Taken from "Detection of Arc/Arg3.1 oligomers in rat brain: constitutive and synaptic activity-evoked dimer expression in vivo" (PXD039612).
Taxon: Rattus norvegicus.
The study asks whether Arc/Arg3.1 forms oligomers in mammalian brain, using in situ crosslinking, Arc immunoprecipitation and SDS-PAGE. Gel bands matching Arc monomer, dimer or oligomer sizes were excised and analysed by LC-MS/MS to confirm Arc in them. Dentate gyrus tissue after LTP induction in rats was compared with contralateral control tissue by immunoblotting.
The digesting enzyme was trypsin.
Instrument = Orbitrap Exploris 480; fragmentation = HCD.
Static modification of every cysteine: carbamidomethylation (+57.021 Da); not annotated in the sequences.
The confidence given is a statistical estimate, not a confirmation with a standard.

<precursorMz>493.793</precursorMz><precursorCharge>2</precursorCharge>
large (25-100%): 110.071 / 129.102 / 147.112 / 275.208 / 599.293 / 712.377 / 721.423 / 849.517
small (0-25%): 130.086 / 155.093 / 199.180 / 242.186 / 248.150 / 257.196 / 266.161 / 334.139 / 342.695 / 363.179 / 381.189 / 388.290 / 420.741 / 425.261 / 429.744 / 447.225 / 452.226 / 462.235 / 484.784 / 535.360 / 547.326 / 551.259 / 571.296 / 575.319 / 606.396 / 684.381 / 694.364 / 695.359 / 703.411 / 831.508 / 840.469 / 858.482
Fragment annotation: y1 at 147.112, y2 at 275.208, y3 at 388.290, y4 at 535.360, y5 at 606.396, y6 at 721.423, y7 at 849.517, y7++ at 425.261, b2 at 266.161, b3 at 381.189, b4 at 452.226, b5 at 599.293, b6 at 712.377, b7 at 840.469, b7++ at 420.741, y1-H2O at 129.102, y1-NH3 at 130.086, y2-H2O at 257.196, y6-H2O at 703.411, y7-H2O at 831.508, b2-H2O at 248.150, b3-H2O at 363.179, b6-H2O at 694.364, b6-NH3 at 695.359, a5 at 571.296, a6 at 684.381, p-H2O++ at 484.784, int. LK at 242.186, int. DAF at 334.139, int. DAFL at 447.225, int. KDAF at 462.235, imm. H at 110.071
Possible sequences:
1. HKDAFLKK (0.99)
Modifications: none
Elemental formula: C46H75N13O11
Monoisotopic mass: 985.5709 Da
Cleavages seen: 7 of 7
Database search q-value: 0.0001
Species: Rattus norvegicus
Residues the ladder does not order: none